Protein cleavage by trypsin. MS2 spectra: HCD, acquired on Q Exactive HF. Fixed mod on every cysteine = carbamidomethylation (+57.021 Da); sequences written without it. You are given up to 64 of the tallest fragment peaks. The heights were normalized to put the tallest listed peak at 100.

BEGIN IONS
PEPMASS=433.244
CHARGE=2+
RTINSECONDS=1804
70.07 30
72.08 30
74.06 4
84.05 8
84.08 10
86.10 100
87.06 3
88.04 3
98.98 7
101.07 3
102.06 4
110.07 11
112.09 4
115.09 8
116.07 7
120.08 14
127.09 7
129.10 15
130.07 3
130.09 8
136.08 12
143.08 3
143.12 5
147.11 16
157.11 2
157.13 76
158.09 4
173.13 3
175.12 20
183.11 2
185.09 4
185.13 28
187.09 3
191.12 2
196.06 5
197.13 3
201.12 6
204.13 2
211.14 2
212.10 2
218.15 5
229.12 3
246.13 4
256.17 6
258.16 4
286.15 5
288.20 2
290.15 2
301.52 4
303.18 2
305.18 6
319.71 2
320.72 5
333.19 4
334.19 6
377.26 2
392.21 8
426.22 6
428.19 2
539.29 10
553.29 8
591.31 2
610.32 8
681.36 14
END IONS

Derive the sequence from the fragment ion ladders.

The precursor appears at m/z 433.244 with charge 2+; its neutral mass is 864.473 Da.

y fragments, read from the C-terminus, starting with one water and one proton (19.018):
y1 147.11: +128.09 = K
y2 218.15: +71.04 = A
y3 305.18: +87.03 = S
y4 392.21: +87.03 = S
y5 539.29: +147.08 = F
y6 610.32: +71.03 = A
y7 681.36: +71.04 = A
The gap from the last y ion to the whole peptide (MH+) is 184.12, which corresponds to a mass that would fit A + L/I

The b-ion series, read from the N-terminus, with a start of 1.007 (one proton):
b2 185.13: +184.12 = a mass that would fit A + L/I
b3 256.17: +71.04 = A

That gives [gap 184.12]AAFSSAK; these steps do not settle the rest.

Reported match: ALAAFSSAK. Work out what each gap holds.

Gap 184.12 -> AL (184.121)
Calculated mass 864.471 Da; observed 864.473 Da.

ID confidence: near certain
Peak identities: 84.08 [immonium K-NH3], 86.10 [immonium L/I], 115.09 [int AA-CO], 120.08 [immonium F], 129.10 [y1-H2O], 130.09 [y1-NH3], 143.08 [int AA], 147.11 [y1], 157.13 [a2], 185.13 [b2], 201.12 [y2-NH3], 218.15 [y2], 256.17 [b3], 290.15 [int AAF], 305.18 [y3], 392.21 [y4], 539.29 [y5], 610.32 [y6], 681.36 [y7]